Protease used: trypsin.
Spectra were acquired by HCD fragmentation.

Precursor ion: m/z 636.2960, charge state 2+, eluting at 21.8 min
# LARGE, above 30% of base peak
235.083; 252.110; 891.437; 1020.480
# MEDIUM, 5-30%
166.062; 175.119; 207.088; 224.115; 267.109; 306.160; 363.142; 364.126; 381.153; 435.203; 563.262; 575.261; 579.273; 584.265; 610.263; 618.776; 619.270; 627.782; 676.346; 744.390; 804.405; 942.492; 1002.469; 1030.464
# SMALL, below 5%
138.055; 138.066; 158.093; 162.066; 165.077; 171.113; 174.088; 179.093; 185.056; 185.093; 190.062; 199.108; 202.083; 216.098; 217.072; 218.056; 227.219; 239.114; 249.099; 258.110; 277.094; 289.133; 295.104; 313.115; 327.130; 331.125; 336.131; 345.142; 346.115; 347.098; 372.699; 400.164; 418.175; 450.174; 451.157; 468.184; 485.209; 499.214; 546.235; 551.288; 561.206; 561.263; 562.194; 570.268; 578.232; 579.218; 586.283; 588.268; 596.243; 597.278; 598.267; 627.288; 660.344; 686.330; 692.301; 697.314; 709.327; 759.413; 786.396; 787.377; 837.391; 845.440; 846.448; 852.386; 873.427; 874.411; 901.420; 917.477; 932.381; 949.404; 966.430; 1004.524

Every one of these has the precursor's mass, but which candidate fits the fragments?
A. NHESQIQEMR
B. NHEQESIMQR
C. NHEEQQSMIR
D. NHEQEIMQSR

A, sequence NHESQIQEMR. The counts of b and y ions that match are 16 for A, 8 for B, 6 for C and 6 for D.

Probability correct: 0.99
Annotation: 158.09 = y1-NH3 | 175.12 = y1 | 216.10 = int(SQ) | 224.12 = a2 | 235.08 = b2-NH3 | 239.11 = int(HE-CO) | 249.10 = int(HE-H2O) | 252.11 = b2 | 258.11 = int(QE) | 267.11 = int(HE) | 289.13 = y2-NH3 | 306.16 = y2 | 327.13 = int(ESQ-H2O) | 345.14 = int(ESQ) | 363.14 = b3-H2O | 364.13 = b3-NH3 | 381.15 = b3 | 418.18 = y3-NH3 | 435.20 = y3 | 450.17 = b4-H2O | 451.16 = b4-NH3 | 468.18 = b4 | 546.24 = y4-NH3 | 563.26 = y4 | 570.27 = y9-H2O^2 | 578.23 = b5-H2O | 579.22 = b5-NH3 | 579.27 = y9^2 | 596.24 = b5 | 627.29 = prec-H2O^2 | 627.78 = prec-NH3^2 | 676.35 = y5 | 692.30 = b6-NH3 | 709.33 = b6 | 786.40 = y6-H2O | 787.38 = y6-NH3 | 804.41 = y6 | 837.39 = b7 | 873.43 = y7-H2O | 874.41 = y7-NH3 | 891.44 = y7 | 949.40 = b8-NH3 | 966.43 = b8 | 1002.47 = y8-H2O | 1020.48 = y8